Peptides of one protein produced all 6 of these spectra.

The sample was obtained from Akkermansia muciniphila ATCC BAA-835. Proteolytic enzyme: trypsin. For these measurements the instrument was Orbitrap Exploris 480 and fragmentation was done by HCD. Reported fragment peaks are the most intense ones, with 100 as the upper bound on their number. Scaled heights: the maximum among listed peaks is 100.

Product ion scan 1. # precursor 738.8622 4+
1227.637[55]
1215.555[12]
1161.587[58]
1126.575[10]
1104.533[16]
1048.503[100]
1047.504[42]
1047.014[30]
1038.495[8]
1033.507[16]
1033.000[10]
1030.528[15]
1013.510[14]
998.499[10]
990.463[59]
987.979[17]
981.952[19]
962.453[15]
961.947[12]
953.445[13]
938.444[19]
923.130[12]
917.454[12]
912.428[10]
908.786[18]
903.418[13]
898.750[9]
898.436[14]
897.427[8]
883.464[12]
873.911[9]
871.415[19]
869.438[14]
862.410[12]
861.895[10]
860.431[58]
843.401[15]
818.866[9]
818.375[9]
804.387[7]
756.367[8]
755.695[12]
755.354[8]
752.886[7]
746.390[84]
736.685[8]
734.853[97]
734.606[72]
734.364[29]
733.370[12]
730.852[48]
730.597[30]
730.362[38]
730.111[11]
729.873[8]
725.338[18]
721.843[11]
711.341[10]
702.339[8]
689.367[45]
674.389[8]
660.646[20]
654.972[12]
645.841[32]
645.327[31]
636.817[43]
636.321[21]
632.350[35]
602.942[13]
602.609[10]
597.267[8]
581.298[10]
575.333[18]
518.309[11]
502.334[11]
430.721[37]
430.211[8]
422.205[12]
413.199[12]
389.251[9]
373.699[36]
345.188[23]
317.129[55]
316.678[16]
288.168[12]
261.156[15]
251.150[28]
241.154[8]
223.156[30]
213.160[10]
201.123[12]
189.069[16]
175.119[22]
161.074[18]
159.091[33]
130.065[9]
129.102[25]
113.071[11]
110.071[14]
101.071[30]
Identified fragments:
| m/z | ion |
|---|---|
| 110.071 | H immonium |
| 159.091 | W immonium |
| 175.119 | y1 |
| 201.123 | internal TV |
| 288.168 | y6 2+ |
| 316.678 | y7 2+ |
| 345.188 | y8 2+ |
| 373.699 | y9 2+ |
| 422.205 | y10-NH3 2+ |
| 430.721 | y10 2+ |
| 518.309 | y5 |
| 575.333 | y6 |
| 632.350 | y7 |
| 660.646 | b18 3+ |
| 689.367 | y8 |
| 725.338 | b13 2+ |
| 734.364 | precursor-H2O 4+ |
| 734.606 | precursor-NH3 4+ |
| 734.853 | precursor-NH3 4+ iso1 |
| 746.390 | y9 |
| 755.354 | b21 3+ |
| 755.695 | b21 3+ iso1 |
| 818.375 | b14 2+ |
| 843.401 | y10-NH3 |
| 860.431 | y10 |
| 861.895 | b15 2+ |
| 869.438 | y18 2+ |
| 903.418 | b16-H2O 2+ |
| 912.428 | b16 2+ |
| 938.444 | b9 |
| 953.445 | b17-NH3 2+ |
| 961.947 | b17 2+ |
| 962.453 | b17 2+ iso1 |
| 981.952 | b18-NH3 2+ |
| 990.463 | b18 2+ |
| 1013.510 | y12-NH3 |
| 1030.528 | y12 |
| 1038.495 | b19-NH3 2+ |
| 1047.014 | b19 2+ |
| 1215.555 | b11 |
Top hit: WGGSEKGHVNYPHWSTVGLNGGGGGTGKR
Reliability: 99%
Other contenders: none

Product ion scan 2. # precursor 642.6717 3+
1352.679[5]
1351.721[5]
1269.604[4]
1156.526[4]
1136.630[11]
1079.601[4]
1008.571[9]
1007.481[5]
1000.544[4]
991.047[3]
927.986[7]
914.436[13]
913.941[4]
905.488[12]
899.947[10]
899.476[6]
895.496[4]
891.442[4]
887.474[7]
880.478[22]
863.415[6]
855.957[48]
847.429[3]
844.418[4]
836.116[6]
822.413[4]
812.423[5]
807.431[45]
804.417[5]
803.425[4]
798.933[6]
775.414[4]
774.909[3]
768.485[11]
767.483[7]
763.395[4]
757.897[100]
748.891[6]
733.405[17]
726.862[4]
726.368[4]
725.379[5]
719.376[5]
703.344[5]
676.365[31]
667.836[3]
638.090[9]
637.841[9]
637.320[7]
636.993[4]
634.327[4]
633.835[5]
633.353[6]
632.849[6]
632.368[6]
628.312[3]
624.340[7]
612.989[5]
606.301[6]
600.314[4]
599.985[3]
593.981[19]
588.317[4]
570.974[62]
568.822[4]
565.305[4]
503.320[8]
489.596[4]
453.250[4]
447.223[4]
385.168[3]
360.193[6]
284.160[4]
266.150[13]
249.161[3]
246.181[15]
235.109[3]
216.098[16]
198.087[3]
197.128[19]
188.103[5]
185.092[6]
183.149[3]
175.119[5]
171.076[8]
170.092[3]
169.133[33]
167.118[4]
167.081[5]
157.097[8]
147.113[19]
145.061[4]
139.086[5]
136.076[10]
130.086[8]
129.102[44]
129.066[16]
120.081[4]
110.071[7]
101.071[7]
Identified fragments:
| m/z | ion |
|---|---|
| 101.071 | a2 |
| 120.081 | F immonium |
| 129.066 | b2 |
| 129.102 | y1-H2O |
| 130.086 | y1-NH3 |
| 136.076 | Y immonium |
| 145.061 | internal GS |
| 147.113 | y1 |
| 157.097 | internal SP-CO |
| 167.081 | internal SP-H2O |
| 169.133 | internal PV-CO |
| 185.092 | internal SP |
| 188.103 | a3 |
| 197.128 | internal PV |
| 198.087 | b3-H2O |
| 216.098 | b3 |
| 246.181 | y2 |
| 266.150 | internal SPV-H2O |
| 284.160 | internal SPV |
| 360.193 | internal PVY |
| 447.223 | internal SPVY |
| 503.320 | y5 |
| 568.822 | y11 2+ |
| 570.974 | y16 3+ |
| 599.985 | y17 3+ |
| 600.314 | y17 3+ iso1 |
| 624.340 | y12-NH3 2+ |
| 632.368 | y6 |
| 632.849 | y12 2+ |
| 633.353 | y12 2+ iso1 |
| 636.993 | precursor-NH3 3+ |
| 676.365 | y13 2+ |
| 703.344 | b14-H2O 2+ |
| 733.405 | y7 |
| 748.891 | y14-H2O 2+ |
| 757.897 | y14 2+ |
| 807.431 | y15 2+ |
| 855.957 | y16 2+ |
| 880.478 | y8 |
| 899.476 | y17 2+ |
| 927.986 | y18 2+ |
| 1008.571 | y9 |
| 1079.601 | y10 |
| 1136.630 | y11 |
| 1351.721 | y13 |
Top hit: AGSPVYSQGAKFTESGIVK
Reliability: 99%
Other contenders: none

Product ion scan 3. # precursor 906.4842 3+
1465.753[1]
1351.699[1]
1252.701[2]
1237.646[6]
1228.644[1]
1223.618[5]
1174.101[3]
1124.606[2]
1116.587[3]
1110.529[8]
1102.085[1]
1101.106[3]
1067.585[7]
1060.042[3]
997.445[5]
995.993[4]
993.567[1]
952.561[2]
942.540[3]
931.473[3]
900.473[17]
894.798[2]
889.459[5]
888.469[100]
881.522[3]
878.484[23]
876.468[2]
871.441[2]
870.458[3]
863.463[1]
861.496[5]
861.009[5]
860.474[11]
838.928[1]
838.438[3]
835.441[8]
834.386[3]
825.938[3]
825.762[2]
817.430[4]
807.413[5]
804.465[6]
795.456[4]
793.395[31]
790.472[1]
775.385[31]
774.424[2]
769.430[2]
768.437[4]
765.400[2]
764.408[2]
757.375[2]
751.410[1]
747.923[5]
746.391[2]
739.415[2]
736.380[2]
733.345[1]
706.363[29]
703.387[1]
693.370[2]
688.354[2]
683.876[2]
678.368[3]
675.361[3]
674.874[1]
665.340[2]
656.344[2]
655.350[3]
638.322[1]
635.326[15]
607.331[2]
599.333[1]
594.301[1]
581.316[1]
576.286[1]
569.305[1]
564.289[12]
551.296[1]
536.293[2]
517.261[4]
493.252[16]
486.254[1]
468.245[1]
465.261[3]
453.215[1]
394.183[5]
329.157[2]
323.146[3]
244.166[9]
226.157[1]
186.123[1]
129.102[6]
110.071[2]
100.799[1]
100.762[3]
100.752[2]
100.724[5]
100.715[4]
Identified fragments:
| m/z | ion |
|---|---|
| 129.102 | y1-H2O |
| 226.157 | y2-H2O |
| 244.166 | y2 |
| 329.157 | b3 |
| 517.261 | y5 |
| 638.322 | b6-NH3 |
| 655.350 | b6 |
| 674.874 | b13-H2O 2+ |
| 675.361 | b13-NH3 2+ |
| 683.876 | b13 2+ |
| 739.415 | b14-NH3 2+ |
| 747.923 | b14 2+ |
| 751.410 | b7-NH3 |
| 768.437 | b7 |
| 795.456 | b15-H2O 2+ |
| 804.465 | b15 2+ |
| 817.430 | y15-NH3 2+ |
| 825.938 | y15 2+ |
| 834.386 | y8 |
| 835.441 | y23 3+ |
| 861.009 | b16 2+ |
| 881.522 | b8 |
| 942.540 | b17 2+ |
| 952.561 | b9 |
| 997.445 | y9 |
| 1067.585 | b10 |
| 1101.106 | b20 2+ |
| 1110.529 | y10 |
| 1124.606 | b11 |
| 1223.618 | y11 |
| 1228.644 | b23-H2O 2+ |
| 1237.646 | b23 2+ |
| 1252.701 | b12 |
| 1351.699 | y12 |
| 1465.753 | y13 |
Top hit: RGDNLVIIADGKNKILYTTDGSEPK
Reliability: 99%
Other contenders: none

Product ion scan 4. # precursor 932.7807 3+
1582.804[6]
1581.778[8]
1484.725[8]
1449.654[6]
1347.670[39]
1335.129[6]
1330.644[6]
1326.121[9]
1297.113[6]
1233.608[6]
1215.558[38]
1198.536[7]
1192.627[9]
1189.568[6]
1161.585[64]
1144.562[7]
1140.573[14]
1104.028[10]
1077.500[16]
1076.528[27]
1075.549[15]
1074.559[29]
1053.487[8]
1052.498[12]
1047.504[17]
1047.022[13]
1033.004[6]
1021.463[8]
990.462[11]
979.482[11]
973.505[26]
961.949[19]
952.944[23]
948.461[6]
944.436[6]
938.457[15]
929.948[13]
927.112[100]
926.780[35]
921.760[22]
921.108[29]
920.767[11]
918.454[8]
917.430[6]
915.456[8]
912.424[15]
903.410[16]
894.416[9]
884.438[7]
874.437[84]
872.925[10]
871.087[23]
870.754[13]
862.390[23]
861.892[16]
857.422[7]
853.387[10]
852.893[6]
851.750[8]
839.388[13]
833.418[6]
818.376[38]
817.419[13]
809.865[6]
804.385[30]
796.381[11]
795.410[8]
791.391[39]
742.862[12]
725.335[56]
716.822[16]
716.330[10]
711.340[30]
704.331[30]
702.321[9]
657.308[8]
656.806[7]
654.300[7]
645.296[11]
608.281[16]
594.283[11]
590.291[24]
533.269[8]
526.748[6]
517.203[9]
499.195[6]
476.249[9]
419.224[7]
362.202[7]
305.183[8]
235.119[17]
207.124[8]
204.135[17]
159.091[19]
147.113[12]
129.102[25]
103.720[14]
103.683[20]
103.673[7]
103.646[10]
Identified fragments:
| m/z | ion |
|---|---|
| 129.102 | y1-H2O |
| 147.113 | y1 |
| 159.091 | W immonium |
| 204.135 | y2 |
| 207.124 | internal PH-CO |
| 235.119 | internal PH |
| 305.183 | y3 |
| 362.202 | y4 |
| 419.224 | y5 |
| 476.249 | y6 |
| 499.195 | b5-H2O |
| 517.203 | b5 |
| 526.748 | b10 2+ |
| 533.269 | y7 |
| 590.291 | y8 |
| 608.281 | b11 2+ |
| 645.296 | b6 |
| 656.806 | b12 2+ |
| 657.308 | b12 2+ iso1 |
| 702.321 | b7 |
| 704.331 | y9 |
| 716.330 | b13-H2O 2+ |
| 716.822 | b13-NH3 2+ |
| 725.335 | b13 2+ |
| 742.862 | y16 2+ |
| 791.391 | y17 2+ |
| 809.865 | b14-NH3 2+ |
| 817.419 | y10 |
| 818.376 | b14 2+ |
| 839.388 | b8 |
| 851.750 | y26 3+ |
| 852.893 | b15-H2O 2+ |
| 853.387 | b15-NH3 2+ |
| 857.422 | y11-NH3 |
| 861.892 | b15 2+ |
| 862.390 | b15 2+ iso1 |
| 870.754 | y27 3+ |
| 871.087 | y27 3+ iso1 |
| 872.925 | y18 2+ |
| 874.437 | y11 |
| 903.410 | b16-H2O 2+ |
| 912.424 | b16 2+ |
| 926.780 | precursor-H2O 3+ |
| 927.112 | precursor-NH3 3+ |
| 929.948 | y19 2+ |
| 938.457 | b9 |
| 952.944 | b17-H2O 2+ |
| 961.949 | b17 2+ |
| 973.505 | y12 |
| 979.482 | y20 2+ |
| 990.462 | b18 2+ |
| 1047.022 | b19 2+ |
| 1052.498 | b10 |
| 1074.559 | y13 |
| 1076.528 | y22 2+ |
| 1104.028 | b20 2+ |
| 1140.573 | y23 2+ |
| 1144.562 | y14-NH3 |
| 1161.585 | y14 |
| 1189.568 | b23 2+ |
| 1198.536 | b11-NH3 |
| 1215.558 | b11 |
| 1297.113 | b26 2+ |
| 1330.644 | y15-NH3 |
| 1347.670 | y15 |
| 1449.654 | b13 |
| 1484.725 | y16 |
| 1581.778 | y17 |
Top hit: WGGSEKGHVNYPHWSTVGLNGGGGGTGK
Reliability: 99%
Other contenders: none

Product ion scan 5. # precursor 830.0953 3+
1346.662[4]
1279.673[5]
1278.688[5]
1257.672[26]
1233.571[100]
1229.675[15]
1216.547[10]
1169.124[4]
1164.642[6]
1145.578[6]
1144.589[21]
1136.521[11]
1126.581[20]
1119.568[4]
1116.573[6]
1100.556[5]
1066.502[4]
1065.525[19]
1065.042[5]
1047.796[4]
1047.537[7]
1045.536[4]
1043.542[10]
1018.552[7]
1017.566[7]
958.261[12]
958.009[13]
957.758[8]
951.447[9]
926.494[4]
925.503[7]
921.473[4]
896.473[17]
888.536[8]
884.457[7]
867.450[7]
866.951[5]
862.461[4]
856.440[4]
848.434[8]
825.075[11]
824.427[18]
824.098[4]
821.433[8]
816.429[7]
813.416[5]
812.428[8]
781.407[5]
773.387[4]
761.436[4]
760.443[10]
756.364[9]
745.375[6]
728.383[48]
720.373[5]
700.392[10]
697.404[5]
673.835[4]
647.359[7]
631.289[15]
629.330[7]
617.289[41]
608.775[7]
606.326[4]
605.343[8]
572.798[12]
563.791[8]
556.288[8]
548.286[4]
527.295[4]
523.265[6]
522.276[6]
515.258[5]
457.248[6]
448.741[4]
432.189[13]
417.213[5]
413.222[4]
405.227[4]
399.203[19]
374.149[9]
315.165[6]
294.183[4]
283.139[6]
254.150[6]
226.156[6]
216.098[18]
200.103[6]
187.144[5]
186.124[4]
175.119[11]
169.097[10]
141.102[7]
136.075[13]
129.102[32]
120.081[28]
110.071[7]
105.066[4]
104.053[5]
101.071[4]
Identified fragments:
| m/z | ion |
|---|---|
| 104.053 | M immonium |
| 120.081 | F immonium |
| 136.075 | Y immonium |
| 175.119 | y1 |
| 515.258 | b9-H2O 2+ |
| 548.286 | y4 |
| 556.288 | b5 |
| 647.359 | y5 |
| 756.364 | b7 |
| 760.443 | y6 |
| 824.098 | precursor-H2O 3+ |
| 824.427 | precursor-NH3 3+ |
| 866.951 | y13 2+ |
| 867.450 | y13 2+ iso1 |
| 884.457 | b8 |
| 888.536 | y7 |
| 921.473 | b15 2+ |
| 958.009 | y15-H2O 2+ |
| 1017.566 | y8 |
| 1047.537 | b9 |
| 1100.556 | y18-H2O 2+ |
| 1164.642 | y9 |
| 1278.688 | y10 |
Top hit: RNIGDAEKYYNFEKIVEMIR
Reliability: 99%
Other contenders: none
Probably co-isolated: TRGWQVPAFTLPANCQDTVVMR [z=3] - y3 405.227, y5 605.343, y6 720.373, b6 728.383, y7 848.434, b8 896.473, b9 1043.542, y10 1136.521, b10 1144.589, y11 1233.571, b11 1257.672, y12 1346.662

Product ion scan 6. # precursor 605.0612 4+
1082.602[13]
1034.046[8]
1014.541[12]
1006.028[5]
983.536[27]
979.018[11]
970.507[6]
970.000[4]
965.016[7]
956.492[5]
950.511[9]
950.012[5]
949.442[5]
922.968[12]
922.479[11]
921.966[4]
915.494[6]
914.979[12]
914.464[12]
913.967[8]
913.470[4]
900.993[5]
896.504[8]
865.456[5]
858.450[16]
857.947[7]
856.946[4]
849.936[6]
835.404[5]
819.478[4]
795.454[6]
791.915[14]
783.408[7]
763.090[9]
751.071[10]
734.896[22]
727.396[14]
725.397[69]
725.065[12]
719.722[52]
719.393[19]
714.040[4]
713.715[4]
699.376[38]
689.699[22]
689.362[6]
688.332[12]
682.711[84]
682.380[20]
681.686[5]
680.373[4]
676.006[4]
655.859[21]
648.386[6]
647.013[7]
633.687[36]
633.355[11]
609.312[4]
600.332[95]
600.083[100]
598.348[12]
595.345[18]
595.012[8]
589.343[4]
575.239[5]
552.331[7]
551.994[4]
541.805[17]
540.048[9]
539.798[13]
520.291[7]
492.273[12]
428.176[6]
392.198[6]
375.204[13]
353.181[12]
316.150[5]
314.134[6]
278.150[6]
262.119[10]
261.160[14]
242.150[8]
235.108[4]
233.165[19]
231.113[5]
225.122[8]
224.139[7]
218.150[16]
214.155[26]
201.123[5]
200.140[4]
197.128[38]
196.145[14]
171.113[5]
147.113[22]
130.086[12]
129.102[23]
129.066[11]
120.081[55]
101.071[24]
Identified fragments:
| m/z | ion |
|---|---|
| 120.081 | F immonium |
| 129.102 | y1-H2O |
| 130.086 | y1-NH3 |
| 147.113 | y1 |
| 233.165 | a2 |
| 261.160 | b2 |
| 278.150 | y2 |
| 314.134 | internal PTD |
| 316.150 | internal SDI |
| 375.204 | b3 |
| 392.198 | y4 |
| 428.176 | internal NPTD |
| 492.273 | y9 2+ |
| 520.291 | y5 |
| 541.805 | y10 2+ |
| 589.343 | y11-H2O 2+ |
| 598.348 | y11 2+ |
| 648.386 | y6 |
| 655.859 | y12 2+ |
| 676.006 | b18 3+ |
| 681.686 | y19 3+ |
| 688.332 | b6 |
| 699.376 | y13 2+ |
| 734.896 | y14 2+ |
| 783.408 | y15-NH3 2+ |
| 791.915 | y15 2+ |
| 795.454 | y7 |
| 835.404 | b7 |
| 856.946 | y16-NH3 2+ |
| 865.456 | y16 2+ |
| 896.504 | y8 |
| 913.967 | y17-H2O 2+ |
| 914.464 | y17-NH3 2+ |
| 922.968 | y17 2+ |
| 949.442 | b8 |
| 983.536 | y9 |
| 1082.602 | y10 |
Top hit: IFNPTDFNASDIVSTFKKGGMK
Reliability: 99%
Other contenders: none

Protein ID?
alpha-L-fucosidase (Amuc_0392, B2UNB9).

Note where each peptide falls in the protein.
IFNPTDFNASDIVSTFKKGGMK (87-108), RNIGDAEKYYNFEKIVEMIR (218-237), WGGSEKGHVNYPHWSTVGLNGGGGGTGK (256-283), WGGSEKGHVNYPHWSTVGLNGGGGGTGKR (256-284), RGDNLVIIADGKNKILYTTDGSEPK (509-533), AGSPVYSQGAKFTESGIVK (534-552).

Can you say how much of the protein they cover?
115 of 709 residues, which is 16%.